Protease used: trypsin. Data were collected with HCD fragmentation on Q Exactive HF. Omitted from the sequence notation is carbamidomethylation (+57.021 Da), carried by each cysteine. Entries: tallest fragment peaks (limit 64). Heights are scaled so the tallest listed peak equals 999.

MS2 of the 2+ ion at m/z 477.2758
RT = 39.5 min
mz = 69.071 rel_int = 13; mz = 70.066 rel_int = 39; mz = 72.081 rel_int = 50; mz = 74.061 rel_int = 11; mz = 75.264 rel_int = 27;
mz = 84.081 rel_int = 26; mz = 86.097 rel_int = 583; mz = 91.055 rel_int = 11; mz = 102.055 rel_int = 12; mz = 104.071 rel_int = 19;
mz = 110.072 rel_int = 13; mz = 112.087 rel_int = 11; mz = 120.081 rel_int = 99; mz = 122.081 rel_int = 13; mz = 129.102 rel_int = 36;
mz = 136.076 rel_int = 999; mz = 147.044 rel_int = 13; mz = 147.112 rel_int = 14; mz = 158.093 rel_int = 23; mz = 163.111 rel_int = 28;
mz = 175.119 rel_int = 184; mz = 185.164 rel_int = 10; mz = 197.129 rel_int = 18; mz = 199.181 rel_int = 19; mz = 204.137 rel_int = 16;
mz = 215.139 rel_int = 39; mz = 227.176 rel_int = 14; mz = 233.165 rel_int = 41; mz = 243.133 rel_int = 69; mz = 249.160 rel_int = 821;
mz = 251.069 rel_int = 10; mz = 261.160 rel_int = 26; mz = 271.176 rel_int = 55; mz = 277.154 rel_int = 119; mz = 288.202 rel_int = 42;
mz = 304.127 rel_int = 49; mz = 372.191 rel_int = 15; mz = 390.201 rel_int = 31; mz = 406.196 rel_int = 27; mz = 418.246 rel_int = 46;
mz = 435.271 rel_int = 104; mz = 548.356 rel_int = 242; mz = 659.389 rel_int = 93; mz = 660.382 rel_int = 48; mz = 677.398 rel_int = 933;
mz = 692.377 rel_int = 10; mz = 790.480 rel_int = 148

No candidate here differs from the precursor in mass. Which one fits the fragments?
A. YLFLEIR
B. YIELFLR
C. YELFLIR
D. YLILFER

B: YIELFLR.

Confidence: very strong
Peak labels: 86.10: Imm-L/I, 102.06: Imm-E, 112.09: Imm-R-NH3, 120.08: Imm-F, 136.08: Imm-Y, 158.09: y1-NH3, 175.12: y1, 215.14: internal-IE-CO, 233.17: internal-LF-CO, 243.13: internal-IE, 249.16: a2, 261.16: internal-LF, 271.18: y2-NH3, 277.15: b2, 288.20: y2, 372.19: internal-ELF-H2O, 390.20: internal-ELF, 406.20: b3, 418.25: y3-NH3, 435.27: y3, 548.36: y4, 659.39: y5-H2O, 677.40: y5, 790.48: y6